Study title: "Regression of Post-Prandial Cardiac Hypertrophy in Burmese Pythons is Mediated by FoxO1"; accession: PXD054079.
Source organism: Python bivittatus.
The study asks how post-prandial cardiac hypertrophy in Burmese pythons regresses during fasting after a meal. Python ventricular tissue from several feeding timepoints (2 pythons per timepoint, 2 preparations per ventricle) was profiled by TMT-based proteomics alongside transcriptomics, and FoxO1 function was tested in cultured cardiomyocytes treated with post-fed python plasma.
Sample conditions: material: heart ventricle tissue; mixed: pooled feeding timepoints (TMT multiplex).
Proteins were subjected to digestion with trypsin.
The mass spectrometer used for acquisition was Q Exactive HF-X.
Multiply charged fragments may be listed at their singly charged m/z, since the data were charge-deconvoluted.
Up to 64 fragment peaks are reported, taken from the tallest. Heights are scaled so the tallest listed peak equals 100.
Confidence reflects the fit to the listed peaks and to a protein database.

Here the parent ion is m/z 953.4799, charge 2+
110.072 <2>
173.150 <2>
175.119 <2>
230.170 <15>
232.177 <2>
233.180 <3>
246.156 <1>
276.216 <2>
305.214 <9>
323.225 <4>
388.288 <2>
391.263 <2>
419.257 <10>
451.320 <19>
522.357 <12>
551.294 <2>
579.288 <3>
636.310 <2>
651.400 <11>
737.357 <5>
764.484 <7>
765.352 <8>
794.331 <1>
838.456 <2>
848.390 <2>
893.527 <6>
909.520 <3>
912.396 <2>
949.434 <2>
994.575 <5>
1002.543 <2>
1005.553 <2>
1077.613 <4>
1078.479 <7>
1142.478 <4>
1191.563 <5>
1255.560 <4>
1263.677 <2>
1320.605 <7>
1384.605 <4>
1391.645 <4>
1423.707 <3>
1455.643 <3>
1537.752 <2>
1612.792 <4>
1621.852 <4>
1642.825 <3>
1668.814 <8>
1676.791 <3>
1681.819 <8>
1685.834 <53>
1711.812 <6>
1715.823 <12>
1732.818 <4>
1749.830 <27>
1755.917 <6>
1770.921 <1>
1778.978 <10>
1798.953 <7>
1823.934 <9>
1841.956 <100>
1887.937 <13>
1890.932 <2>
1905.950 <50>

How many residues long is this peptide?
Residues: 11.

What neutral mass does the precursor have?
Evaluating 2 × (m/z − 1.00728) gives 1904.945 Da.

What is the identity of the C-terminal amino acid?
Lysine (K).

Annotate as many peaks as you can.
prec 1905.950 | y1 451.320 | y2 522.357 | y3 651.400 | b1 419.257 | tag ion 305.214 | b4 765.352 | b9-CH4SO 1320.605 | y4 764.484 | b7-CH4SO 1078.479 | y5 893.527 | b8-CH4SO 1191.563 | y6 994.575 | a4 737.357 | y7-CH4SO 1077.613 | b9 1384.605 | b10-CH4SO 1391.645 | b7 1142.478 | b8 1255.560 | b2 579.288 | b10 1455.643 | y10-CH4SO 1423.707 | y9-CH4SO 1263.677 | b5-CH4SO 848.390 | b6-CH4SO 949.434 | a1 391.263 | b3 636.310 | b5 912.396 | a2 551.294

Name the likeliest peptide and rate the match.
(+304.21)-NC(+57.02)GEM(+15.99)TEIEAK(+304.21)
Confidence: almost certain
Alternative assignments: none

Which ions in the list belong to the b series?
b1, b2, b3, b4, b5, b7, b8, b9 and b10.